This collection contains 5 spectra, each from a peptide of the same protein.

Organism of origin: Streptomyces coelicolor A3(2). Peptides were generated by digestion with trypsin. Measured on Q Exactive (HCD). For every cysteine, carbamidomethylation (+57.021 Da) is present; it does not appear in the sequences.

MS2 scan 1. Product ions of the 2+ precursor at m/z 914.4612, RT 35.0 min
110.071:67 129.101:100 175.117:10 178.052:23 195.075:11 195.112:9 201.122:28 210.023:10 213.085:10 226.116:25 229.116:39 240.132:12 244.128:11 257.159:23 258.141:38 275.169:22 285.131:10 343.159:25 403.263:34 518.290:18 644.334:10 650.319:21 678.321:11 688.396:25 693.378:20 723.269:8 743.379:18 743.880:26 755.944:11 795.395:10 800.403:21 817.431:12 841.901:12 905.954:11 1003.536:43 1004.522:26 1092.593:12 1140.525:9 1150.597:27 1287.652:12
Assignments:
mz,ion
275.169,y2 +QK
403.263,y3 +K
518.290,y4 +D
688.396,y6 +GI
817.431,y7 +E
1003.536,y9 +SV
1150.597,y10 +F
1287.652,y11 +H
644.334,y11^2
743.379,y13^2 +PT
800.403,y14^2 +N
229.116,b2 +VE
343.159,b3 +N
678.321,b6 +PTH
1140.525,b10
129.101,y1-H2O
257.159,y2-H2O
258.141,y2-NH3
201.122,a2
650.319,a6
905.954,precursor-NH3^2
244.128,int DK
285.131,int HF
110.071,imm(H)
743.880,y13^2 isotope
Leading candidate: VENPTHFSVEGIDKQK
Estimated probability: 99%
Close rivals: n/a

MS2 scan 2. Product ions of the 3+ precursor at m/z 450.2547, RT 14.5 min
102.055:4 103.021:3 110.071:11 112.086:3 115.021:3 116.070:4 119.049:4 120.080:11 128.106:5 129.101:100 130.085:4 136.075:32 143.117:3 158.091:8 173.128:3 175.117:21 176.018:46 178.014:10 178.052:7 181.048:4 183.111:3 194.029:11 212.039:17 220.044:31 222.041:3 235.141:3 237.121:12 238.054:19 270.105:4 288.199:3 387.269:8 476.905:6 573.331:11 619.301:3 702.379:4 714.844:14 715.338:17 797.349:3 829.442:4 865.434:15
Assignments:
mz,ion
175.117,y1 +R
288.199,y2 +I
387.269,y3 +V
573.331,y5 +GE
702.379,y6 +E
865.434,y7 +Y
158.091,y1-NH3
183.111,b2-NH3
120.080,b3-H2O^2
102.055,imm(E)
112.086,imm(R-NH3)
136.075,imm(Y)
Leading candidate: AKGVKYEGEVIR
Estimated probability: 98%
Close rivals: n/a

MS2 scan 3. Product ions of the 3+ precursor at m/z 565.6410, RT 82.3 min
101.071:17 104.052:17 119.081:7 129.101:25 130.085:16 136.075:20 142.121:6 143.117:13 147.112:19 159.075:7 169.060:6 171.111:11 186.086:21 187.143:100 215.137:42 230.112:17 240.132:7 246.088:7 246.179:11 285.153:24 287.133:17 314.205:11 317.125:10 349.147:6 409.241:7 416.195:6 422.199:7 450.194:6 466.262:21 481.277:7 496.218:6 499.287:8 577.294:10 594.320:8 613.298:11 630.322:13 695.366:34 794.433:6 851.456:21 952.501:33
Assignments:
mz,ion
147.112,y1 +K
246.179,y2 +V
409.241,y3 +Y
466.262,y4 +G
594.320,y5 +Q
695.366,y6 +T
794.433,y7 +V
851.456,y8 +G
952.501,y9 +T
215.137,b2 +TL
314.205,b3 +V
499.287,b5 +AN
630.322,b6 +M
129.101,y1-H2O
130.085,y1-NH3
577.294,y5-NH3
481.277,b5-H2O
613.298,b6-NH3
187.143,a2
143.117,int VA-CO
159.075,int TG
171.111,int VA
186.086,int AN
230.112,int TQ
246.088,int NM
285.153,int VAN
287.133,int TQG
317.125,int ANM
349.147,int QGY
416.195,int VANM
450.194,int TQGY
101.071,imm(Q)
104.052,imm(M)
136.075,imm(Y)
Leading candidate: TLVANMITGVTQGYVK
Estimated probability: 99%
Close rivals: n/a

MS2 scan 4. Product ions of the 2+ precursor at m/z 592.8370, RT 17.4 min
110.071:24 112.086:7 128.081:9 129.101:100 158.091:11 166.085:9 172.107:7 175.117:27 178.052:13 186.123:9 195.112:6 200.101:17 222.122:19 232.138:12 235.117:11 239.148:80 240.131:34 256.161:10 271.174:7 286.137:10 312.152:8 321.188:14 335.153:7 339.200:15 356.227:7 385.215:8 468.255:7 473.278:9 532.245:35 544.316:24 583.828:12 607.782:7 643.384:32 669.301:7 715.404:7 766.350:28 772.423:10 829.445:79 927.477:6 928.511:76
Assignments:
mz,ion
175.117,y1 +R
473.278,y4 +ANI
544.316,y5 +A
643.384,y6 +V
772.423,y7 +E
829.445,y8 +G
928.511,y9 +V
356.227,b3 +QKV
158.091,y1-NH3
271.174,y2-NH3
385.215,y3-NH3
239.148,b2-H2O
240.131,b2-NH3
339.200,b3-NH3
583.828,precursor-H2O^2
286.137,int VGE
112.086,imm(R-NH3)
Leading candidate: QKVGEVAANIR
Estimated probability: 99%
Close rivals: n/a

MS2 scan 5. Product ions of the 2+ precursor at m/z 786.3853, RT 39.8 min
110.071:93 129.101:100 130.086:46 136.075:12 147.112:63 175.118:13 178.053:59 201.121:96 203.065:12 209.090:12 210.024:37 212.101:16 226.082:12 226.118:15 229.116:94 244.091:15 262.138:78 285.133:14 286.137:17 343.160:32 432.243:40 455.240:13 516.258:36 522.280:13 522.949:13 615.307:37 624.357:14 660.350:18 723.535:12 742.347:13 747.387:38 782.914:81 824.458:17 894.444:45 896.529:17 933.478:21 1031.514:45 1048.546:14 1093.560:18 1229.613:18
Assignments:
mz,ion
147.112,y1 +K
262.138,y2 +D
432.243,y4 +GI
660.350,y6 +VE
747.387,y7 +S
894.444,y8 +F
1031.514,y9 +H
516.258,y9^2
1229.613,y11 +PT
615.307,y11^2
229.116,b2 +VE
343.160,b3 +N
129.101,y1-H2O
130.086,y1-NH3
201.121,a2
212.101,int NP
226.082,int EN-H2O
244.091,int EN
285.133,int HF
286.137,int VEG
110.071,imm(H)
Leading candidate: VENPTHFSVEGIDK
Estimated probability: 99%
Close rivals: n/a

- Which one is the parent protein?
  Large ribosomal subunit protein uL6 (rplF, P46786).

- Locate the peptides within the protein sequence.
  TLVANMITGVTQGYVK (71-86), VENPTHFSVEGIDK (126-139), VENPTHFSVEGIDKQK (126-141), QKVGEVAANIR (140-150), AKGVKYEGEVIR (160-171).

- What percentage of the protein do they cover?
  30% coverage, from 53 of 179 residues.